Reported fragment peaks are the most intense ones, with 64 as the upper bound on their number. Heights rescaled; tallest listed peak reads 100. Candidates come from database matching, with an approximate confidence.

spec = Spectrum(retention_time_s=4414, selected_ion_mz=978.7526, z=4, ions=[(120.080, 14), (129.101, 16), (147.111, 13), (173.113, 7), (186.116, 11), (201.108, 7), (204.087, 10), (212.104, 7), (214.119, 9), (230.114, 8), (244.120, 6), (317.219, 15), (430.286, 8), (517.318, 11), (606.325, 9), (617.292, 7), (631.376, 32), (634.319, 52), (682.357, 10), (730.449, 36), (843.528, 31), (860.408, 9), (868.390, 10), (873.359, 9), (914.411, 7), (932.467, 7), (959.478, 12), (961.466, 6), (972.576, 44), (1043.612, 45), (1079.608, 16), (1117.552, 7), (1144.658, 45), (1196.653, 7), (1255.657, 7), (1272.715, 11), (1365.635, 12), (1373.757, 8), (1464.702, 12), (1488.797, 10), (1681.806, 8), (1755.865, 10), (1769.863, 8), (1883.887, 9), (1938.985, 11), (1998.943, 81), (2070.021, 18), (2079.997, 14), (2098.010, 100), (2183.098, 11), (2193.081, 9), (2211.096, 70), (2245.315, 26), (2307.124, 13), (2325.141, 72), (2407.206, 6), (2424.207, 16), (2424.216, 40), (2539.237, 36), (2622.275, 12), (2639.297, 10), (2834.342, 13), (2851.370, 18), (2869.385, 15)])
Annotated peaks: no ion series assigned
Interpretation: none found
Observed mass: 3910.981 Da

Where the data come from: Digestion of the proteins employed trypsin.